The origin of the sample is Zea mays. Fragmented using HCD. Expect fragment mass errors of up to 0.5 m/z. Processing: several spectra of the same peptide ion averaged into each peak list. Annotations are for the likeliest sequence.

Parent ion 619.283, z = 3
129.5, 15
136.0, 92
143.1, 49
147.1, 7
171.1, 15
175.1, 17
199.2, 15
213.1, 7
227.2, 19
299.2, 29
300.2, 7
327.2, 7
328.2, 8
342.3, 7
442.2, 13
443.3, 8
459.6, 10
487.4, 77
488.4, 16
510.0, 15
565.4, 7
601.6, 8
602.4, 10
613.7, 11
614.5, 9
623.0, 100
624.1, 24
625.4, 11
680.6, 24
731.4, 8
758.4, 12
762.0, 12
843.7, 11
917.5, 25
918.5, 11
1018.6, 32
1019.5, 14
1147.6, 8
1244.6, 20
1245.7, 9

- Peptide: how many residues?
  It has 16 residues.

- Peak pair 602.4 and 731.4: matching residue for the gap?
  It works out to 129.0, which fits glutamate (E) (residue mass 129.0).

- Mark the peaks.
  136.0  Y immonium
143.1  a2
171.1  b2
175.1  y1
459.6  y8 2+
487.4  y4
488.4  y4 M+1
510.0  y9 2+
565.4  y10-H2O 2+
602.4  y5
623.0  y11 2+
680.6  y12 2+
731.4  y6
762.0  y13 2+
843.7  y14 2+
917.5  y8
918.5  y8 M+1
1018.6  y9
1019.5  y9 M+1
1147.6  y10
1244.6  y11
1245.7  y11 M+1

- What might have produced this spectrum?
  AVYYDPETGEEDPSKR
Estimated confidence: confident, 99%
Runners-up: none